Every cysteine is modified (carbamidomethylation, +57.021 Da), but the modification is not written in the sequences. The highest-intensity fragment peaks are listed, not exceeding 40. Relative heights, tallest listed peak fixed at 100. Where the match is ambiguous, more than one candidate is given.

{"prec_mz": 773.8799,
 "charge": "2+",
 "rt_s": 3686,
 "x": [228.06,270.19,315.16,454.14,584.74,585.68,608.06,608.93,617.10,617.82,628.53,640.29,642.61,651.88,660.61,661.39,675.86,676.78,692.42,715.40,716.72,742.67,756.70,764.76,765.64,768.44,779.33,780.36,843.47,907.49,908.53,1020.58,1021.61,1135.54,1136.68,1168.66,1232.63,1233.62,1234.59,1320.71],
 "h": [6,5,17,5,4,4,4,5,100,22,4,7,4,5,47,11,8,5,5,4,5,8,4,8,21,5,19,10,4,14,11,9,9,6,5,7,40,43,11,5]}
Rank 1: GGLSPDLQSM[Oxidation]EQIR
Certainty: near certain
Theoretical neutral mass: 1545.7457 Da; Explained intensity: 64%; Bond coverage: 7 of 13; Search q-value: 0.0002; Observed mass: 1545.745 Da
Fragment matches: 617.10 is y10++, 660.61 is y11++, 1232.63 is y10, 765.64 is precursor-NH3++, 779.33 is y6, 315.16 is b4, 907.49 is y7, 780.36 is y6 isotope, 1020.58 is y8, 764.76 is precursor-H2O++, 640.29 is b7, 1135.54 is y9, 228.06 is b3, 692.42 is y5, 1136.68 is y9 isotope, 454.14 is y7++, 768.44 is b8, 270.19 is y2-H2O

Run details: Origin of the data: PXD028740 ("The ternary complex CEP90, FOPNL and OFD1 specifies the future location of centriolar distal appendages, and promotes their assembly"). The sample was sourced from Homo sapiens. Sample details: strain: HEK293 Flp-In T-REx; material: centrosome-nucleus complexes; extract: streptavidin pull-down (BioID). Protease for the digest: trypsin. Acquisition details: instrument Orbitrap Fusion, fragmentation CID. Low-resolution MS/MS; allow 0.5 m/z on fragment masses.